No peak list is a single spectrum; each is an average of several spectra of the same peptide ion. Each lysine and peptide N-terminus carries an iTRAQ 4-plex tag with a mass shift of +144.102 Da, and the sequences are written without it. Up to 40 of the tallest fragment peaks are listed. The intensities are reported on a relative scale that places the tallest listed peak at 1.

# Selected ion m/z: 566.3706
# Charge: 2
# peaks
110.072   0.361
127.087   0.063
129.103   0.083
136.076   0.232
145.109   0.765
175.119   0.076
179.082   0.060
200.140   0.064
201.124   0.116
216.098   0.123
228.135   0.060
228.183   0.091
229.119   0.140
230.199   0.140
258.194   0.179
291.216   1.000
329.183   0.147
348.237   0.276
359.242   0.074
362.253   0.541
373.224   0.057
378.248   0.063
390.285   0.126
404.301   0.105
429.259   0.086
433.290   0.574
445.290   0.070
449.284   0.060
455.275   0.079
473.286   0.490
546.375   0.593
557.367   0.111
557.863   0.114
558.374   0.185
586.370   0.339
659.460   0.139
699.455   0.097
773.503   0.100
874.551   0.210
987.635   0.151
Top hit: LTNILAAK
How sure: 99%
Mods: only the fixed ones; Calculated monoisotopic mass: 1130.7267 Da; Bonds covered: 7 of 7; Residues the ladder does not order: none
Identified fragments: 291.216 = y1; 362.253 = y2; 433.290 = y3; 546.375 = y4; 659.460 = y5; 773.503 = y6; 874.551 = y7; 258.194 = b1; 359.242 = b2; 473.286 = b3; 586.370 = b4; 699.455 = b5; 455.275 = b3-H2O; 230.199 = a1; 445.290 = a3; 558.374 = a4; 557.367 = precursor-H2O 2+; 557.863 = precursor-NH3 2+; 200.140 = internal NI-CO; 216.098 = internal TN; 228.135 = internal NI; 329.183 = internal TNI; 145.109 = tag ion

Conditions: The sample comes from Plasmodium falciparum. Fragmentation mode: HCD.